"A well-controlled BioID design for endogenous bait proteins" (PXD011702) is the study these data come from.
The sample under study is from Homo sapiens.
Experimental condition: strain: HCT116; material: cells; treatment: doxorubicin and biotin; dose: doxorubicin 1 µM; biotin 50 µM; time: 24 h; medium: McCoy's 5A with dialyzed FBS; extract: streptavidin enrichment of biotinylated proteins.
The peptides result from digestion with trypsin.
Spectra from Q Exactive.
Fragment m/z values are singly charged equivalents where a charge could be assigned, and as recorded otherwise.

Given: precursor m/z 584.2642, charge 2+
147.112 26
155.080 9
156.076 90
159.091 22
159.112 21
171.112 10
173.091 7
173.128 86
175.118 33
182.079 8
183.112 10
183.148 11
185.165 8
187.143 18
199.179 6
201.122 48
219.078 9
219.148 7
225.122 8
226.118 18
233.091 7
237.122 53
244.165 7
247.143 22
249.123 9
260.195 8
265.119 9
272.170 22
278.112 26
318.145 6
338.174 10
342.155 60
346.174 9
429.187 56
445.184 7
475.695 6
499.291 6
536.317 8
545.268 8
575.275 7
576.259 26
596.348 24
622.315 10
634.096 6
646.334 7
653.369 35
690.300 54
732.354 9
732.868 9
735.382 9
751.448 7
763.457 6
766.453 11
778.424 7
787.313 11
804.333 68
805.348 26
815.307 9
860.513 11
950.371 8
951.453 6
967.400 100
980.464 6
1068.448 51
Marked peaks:
- 156.076: y1+
- 159.091: immonium W
- 173.128: a2+
- 183.112: b2-H2O+
- 201.122: b2+
- 237.122: internal TY-CO
- 265.119: internal TY
- 278.112: internal YN
- 342.155: y2+
- 346.174: b3-H2O+
- 429.187: y3+
- 475.695: y7-NH3++
- 576.259: y4+
- 690.300: y5+
- 787.313: y6-NH3+
- 804.333: y6+
- 950.371: y7-NH3+
- 967.400: y7+
- 1068.448: y8+
Shortlist:
#1 VTYNNFSWH, probability 0.99
Modified residues: none
Molecular formula: C55H70N14O15
Calculated mass: 1166.5145 Da
Precursor mass error: -0.6 ppm
Share of listed intensity explained: 60%
Taxon: Homo sapiens
Stretches of unproven order: none